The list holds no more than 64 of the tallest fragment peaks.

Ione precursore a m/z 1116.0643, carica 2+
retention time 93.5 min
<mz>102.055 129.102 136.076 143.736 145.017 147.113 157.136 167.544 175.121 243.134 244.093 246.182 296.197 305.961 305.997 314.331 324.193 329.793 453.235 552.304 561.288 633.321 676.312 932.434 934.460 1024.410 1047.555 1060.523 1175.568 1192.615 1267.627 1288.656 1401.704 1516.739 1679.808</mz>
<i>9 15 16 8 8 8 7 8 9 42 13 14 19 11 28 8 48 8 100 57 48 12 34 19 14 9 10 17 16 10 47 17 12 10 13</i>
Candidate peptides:
* (pyro)-QVIEVYDILDKADANGEEVK, probability 0.90
Modified residues: cyclisation to pyroglutamate on the N-terminus
Molecular formula: C98H155N23O36
Precursor mass error: +6.1 ppm
Protein: Protein of uncharacterized function (DUF1177) (SAMEA1710456_02061, A0AAX3H074)
Residues: 5-24
Species: Clostridioides difficile
Measured neutral mass: 2230.114 Da
Residues the ladder does not order: Q1-I3, A12-N15, G16-E18
Interpreted peaks:
| m/z | ion |
|---|---|
| 453.235 | b4 |
| 552.304 | b5 |
| 561.288 | y5 |
| 324.193 | b3 |
| 243.134 | int IE |
| 932.434 | y9 |
| 296.197 | a3 |
| 1060.523 | y10 |
| 1288.656 | y12 |
| 136.076 | imm Y |
| 1175.568 | y11 |
| 129.102 | y1-H2O |
| 246.182 | y2 |
| 1679.808 | y15 |
| 1401.704 | y13 |
| 1516.739 | y14 |
| 102.055 | imm E |
| 147.113 | y1 |

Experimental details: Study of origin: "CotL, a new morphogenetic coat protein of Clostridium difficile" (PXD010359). The sample material stems from Clostridioides difficile 630. Recorded for this sample: strain: 630; material: spores; extract: total spore proteins, urea 8 M. Digestion of the proteins employed trypsin. Instrument: Q Exactive HF (fragmentation by HCD).